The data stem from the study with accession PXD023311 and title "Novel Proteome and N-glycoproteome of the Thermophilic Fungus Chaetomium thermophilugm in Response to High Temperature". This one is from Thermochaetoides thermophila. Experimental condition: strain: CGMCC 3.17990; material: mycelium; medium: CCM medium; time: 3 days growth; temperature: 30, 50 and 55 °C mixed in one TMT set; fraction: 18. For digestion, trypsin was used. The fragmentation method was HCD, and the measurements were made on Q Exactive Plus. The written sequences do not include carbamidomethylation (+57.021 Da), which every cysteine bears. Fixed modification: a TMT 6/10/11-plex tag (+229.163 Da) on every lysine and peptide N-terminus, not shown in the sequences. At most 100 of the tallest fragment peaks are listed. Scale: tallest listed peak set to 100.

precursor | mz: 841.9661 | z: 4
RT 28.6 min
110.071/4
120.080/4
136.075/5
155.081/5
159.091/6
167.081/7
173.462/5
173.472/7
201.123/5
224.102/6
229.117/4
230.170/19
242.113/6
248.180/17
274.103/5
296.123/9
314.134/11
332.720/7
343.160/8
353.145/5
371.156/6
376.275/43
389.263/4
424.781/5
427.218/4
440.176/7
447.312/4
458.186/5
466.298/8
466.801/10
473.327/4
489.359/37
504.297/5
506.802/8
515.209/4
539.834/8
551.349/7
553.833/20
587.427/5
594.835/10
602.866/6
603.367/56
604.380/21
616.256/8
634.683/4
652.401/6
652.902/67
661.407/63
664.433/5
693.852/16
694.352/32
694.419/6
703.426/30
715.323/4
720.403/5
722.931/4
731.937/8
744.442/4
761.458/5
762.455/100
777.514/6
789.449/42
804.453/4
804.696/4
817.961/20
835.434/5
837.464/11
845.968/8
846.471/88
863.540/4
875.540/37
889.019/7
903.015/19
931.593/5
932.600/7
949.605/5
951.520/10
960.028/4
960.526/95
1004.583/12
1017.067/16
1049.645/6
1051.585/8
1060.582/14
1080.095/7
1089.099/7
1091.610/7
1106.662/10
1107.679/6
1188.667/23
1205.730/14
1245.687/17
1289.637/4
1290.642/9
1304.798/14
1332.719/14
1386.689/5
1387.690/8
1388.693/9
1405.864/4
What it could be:
* KFEGSVVVTGDGGIDLSGPSEITGDLK - 0.99
Modified residues: only the fixed ones
Chemical formula: C140[13C]12H249N32[15N]3O49
Mass error: -0.9 ppm
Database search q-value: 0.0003
Protein: Putative cell wall protein (CTHT_0063570, G0SEF6)
Residues: 43-69
Species: Chaetomium thermophilum
Precursor neutral mass: 3363.835 Da
Order not shown by the fragments: F2-E3, G4-S5
Annotation: [(376.275, "y1"), (489.359, "y2"), (604.380, "y3"), (661.407, "y4"), (762.455, "y5"), (875.540, "y6"), (1004.583, "y7"), (1091.610, "y8"), (1188.667, "y9"), (594.835, "y9^2"), (1245.687, "y10"), (1332.719, "y11"), (837.464, "y14^2"), (587.427, "b1"), (863.540, "b3"), (504.297, "b5^2"), (1106.662, "b6"), (553.833, "b6^2"), (1205.730, "b7"), (603.367, "b7^2"), (1304.798, "b8"), (652.902, "b8^2"), (703.426, "b9^2"), (731.937, "b10^2"), (789.449, "b11^2"), (817.961, "b12^2"), (846.471, "b13^2"), (903.015, "b14^2"), (960.526, "b15^2"), (1017.067, "b16^2"), (1060.582, "b17^2"), (1089.099, "b18^2"), (744.442, "y5-18"), (694.419, "b9-18^2"), (722.931, "b10-18^2"), (951.520, "b15-18^2"), (1051.585, "b17-18^2"), (1080.095, "b18-18^2"), (155.081, "GP internal"), (201.123, "VT internal"), (224.102, "SGP-18 internal"), (229.117, "ID internal"), (242.113, "SGP internal"), (274.103, "EGS internal"), (296.123, "PSE-18 internal"), (314.134, "PSE internal"), (343.160, "DGGI internal"), (371.156, "GPSE internal"), (427.218, "PSEI internal"), (120.080, "imm F"), (230.170, "tag ion")]
Further peaks fit a co-eluting peptide: IAHLLATWPPEEVDNTEK [z=3] - b3 551.349, b4 664.433, y4 720.403, b5 777.514, y5 835.434, b7 949.605, y9 1289.637, y10 1386.689